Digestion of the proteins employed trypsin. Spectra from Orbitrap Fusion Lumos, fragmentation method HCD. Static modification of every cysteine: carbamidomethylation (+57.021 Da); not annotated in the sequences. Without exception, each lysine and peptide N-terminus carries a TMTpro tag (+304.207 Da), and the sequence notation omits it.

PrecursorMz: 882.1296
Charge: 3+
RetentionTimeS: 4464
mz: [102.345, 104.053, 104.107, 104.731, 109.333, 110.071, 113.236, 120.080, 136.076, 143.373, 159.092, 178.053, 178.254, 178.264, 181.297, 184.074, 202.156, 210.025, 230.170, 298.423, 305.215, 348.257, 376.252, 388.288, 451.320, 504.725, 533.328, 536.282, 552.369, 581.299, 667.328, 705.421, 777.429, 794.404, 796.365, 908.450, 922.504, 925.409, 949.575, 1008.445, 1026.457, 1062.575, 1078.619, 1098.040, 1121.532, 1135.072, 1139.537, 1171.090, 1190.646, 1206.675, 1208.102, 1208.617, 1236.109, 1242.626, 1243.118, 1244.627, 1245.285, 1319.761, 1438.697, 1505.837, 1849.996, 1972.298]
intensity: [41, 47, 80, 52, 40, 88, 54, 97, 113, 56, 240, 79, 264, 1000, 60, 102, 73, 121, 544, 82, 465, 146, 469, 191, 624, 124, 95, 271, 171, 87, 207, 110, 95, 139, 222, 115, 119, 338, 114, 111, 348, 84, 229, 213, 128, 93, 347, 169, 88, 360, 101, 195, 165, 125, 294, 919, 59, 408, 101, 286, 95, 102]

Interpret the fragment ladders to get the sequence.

With a charge of 3+, the precursor at m/z 882.1296 amounts to 2643.367 Da as a neutral molecule.

The y series goes from the C-terminus, and its starting value is water plus a proton (19.018):
y1 451.320: +432.302 = K(+304.21)
y? 949.575: +498.255 = a gap, not read here
y? 1078.619: +129.044 = E
y? 1206.675: +128.056 = Q
y? 1319.761: +113.086 = L/I
y? 1505.837: +186.076 = W
Remaining mass between the last y ion and MH+: 1138.54 = a gap, not read here

Take a proton (1.007) as the start and read the b series from the N-terminus:
b1 376.252: +375.245 = A with the terminal +304.21
b2 536.282: +160.030 = C(+57.02)
b3 667.328: +131.046 = M
b4 796.365: +129.037 = E
b5 925.409: +129.044 = E
b6 1026.457: +101.048 = T
b7 1139.537: +113.080 = L/I
b9 1438.697: +299.160 = a gap, perhaps L/I + W

Partial sequence: ACMEETLWLQE<gap 498.255>K. L = Leu or Ile.

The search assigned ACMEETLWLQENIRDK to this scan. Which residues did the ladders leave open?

Gap 498.255 -> NIRD (498.255)
Whole peptide: calculated 2643.365 Da, measured 2643.367.

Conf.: secure
Marked peaks:
  104.053 Imm-M
  159.092 Imm-W
  305.215 whole tag
  348.257 a1
  376.252 b1
  451.320 y1
  536.282 b2
  667.328 b3
  705.421 y3-NH3
  796.365 b4
  925.409 b5
  949.575 y5
  1008.445 b6-H2O
  1026.457 b6
  1078.619 y6
  1121.532 b7-H2O
  1135.072 y15++
  1139.537 b7
  1206.675 y7
  1319.761 y8
  1438.697 b9
  1505.837 y9